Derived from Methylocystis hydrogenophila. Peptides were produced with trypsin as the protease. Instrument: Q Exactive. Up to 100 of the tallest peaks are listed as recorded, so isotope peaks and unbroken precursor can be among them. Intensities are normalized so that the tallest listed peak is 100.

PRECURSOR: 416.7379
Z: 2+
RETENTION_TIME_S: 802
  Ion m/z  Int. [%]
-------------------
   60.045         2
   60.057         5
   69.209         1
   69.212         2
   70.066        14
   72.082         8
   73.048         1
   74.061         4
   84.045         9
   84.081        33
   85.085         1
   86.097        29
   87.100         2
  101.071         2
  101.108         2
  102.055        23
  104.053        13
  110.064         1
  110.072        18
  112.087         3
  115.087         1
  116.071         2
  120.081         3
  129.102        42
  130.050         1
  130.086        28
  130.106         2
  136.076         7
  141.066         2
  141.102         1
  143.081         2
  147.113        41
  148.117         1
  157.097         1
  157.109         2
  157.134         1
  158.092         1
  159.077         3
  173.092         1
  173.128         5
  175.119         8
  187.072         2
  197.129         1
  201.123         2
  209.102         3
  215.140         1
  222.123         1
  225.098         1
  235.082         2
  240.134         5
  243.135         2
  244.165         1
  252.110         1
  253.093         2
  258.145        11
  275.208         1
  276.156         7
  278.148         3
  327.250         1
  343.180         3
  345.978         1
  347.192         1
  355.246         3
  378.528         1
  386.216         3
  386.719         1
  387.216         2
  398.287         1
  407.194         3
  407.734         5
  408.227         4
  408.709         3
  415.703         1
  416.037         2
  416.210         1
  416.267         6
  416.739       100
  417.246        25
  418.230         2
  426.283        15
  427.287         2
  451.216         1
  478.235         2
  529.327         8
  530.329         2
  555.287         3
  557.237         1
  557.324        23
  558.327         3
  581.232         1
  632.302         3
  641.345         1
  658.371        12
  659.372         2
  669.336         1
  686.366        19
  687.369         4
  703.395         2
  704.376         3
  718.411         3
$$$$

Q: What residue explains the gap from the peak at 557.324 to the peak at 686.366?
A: Gap of 129.042 observed, consistent with residue mass 129.043 for glutamate (E).

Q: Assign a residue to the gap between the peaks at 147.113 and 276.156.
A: The peaks are 129.043 apart, matching glutamate (E) with residue mass 129.043.

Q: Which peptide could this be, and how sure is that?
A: RVVAMEK
Assignment confidence: 0.99

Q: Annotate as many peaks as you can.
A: 72.082 [imm V] | 84.045 [imm E-H2O] | 84.081 [imm K-NH3] | 85.085 [imm K-NH3 13C] | 101.108 [imm K] | 102.055 [imm E] | 104.053 [imm M] | 112.087 [imm R-NH3] | 129.102 [y1-H2O] | 130.086 [y1-NH3] | 130.106 [y1-H2O 13C] | 147.113 [y1] | 148.117 [y1 13C] | 258.145 [y2-H2O] | 276.156 [y2] | 327.250 [a3] | 355.246 [b3] | 398.287 [a4] | 407.194 [y3] | 407.734 [precursor-H2O²⁺] | 408.227 [precursor-NH3²⁺] | 416.739 [precursor²⁺] | 426.283 [b4] | 427.287 [b4 13C] | 478.235 [y4] | 529.327 [a5] | 530.329 [a5 13C] | 557.324 [b5] | 558.327 [b5 13C] | 658.371 [a6] | 659.372 [a6 13C] | 669.336 [b6-NH3] | 686.366 [b6] | 687.369 [b6 13C]

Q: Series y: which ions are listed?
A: y1, y2, y3 and y4.